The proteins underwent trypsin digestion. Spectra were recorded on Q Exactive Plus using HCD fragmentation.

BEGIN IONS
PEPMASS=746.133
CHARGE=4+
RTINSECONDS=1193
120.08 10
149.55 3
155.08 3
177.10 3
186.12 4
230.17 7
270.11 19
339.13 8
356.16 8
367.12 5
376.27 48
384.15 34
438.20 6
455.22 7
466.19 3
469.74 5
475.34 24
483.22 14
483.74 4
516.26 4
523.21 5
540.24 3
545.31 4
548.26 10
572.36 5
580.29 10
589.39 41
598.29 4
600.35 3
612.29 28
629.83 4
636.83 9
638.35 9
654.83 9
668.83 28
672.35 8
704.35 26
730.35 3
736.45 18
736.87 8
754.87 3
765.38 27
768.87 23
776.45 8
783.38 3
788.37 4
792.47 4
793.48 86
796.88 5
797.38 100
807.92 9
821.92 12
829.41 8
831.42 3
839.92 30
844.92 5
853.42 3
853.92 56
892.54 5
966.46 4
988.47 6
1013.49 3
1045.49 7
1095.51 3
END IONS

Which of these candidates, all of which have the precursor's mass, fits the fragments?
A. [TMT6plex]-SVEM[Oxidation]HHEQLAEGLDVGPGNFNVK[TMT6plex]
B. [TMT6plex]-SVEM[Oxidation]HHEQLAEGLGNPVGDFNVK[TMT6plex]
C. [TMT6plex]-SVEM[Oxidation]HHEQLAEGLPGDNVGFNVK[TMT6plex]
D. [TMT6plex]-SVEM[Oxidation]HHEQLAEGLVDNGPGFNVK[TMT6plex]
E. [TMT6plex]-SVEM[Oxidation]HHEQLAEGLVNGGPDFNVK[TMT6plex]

C; [TMT6plex]-SVEM[Oxidation]HHEQLAEGLPGDNVGFNVK[TMT6plex].

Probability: 99%
Fragment assignments:
b12²⁺: 797.38
y5: 793.48
b13²⁺: 853.92
y1: 376.27
y3: 589.39
internal PGDN: 384.15
b9²⁺: 668.83
b8²⁺: 612.29
b10²⁺: 704.35
y2: 475.34
b11²⁺: 768.87
internal PGD: 270.11
y4: 736.45
internal PGDNV: 483.22
Imm-F: 120.08
b7²⁺: 548.26
y10²⁺: 638.35
y5-NH3: 776.45
b5: 829.41
b17²⁺: 1045.49
cleaved tag: 230.17
b16²⁺: 988.47
y3-NH3: 572.36
y6: 892.54
b13-H2O²⁺: 844.92
y10-NH3²⁺: 629.83
b12-H2O²⁺: 788.37
b6²⁺: 483.74
b6: 966.46
b3: 545.31
internal PG: 155.08
b7: 1095.51
b18³⁺: 730.35
internal PGDNVG: 540.24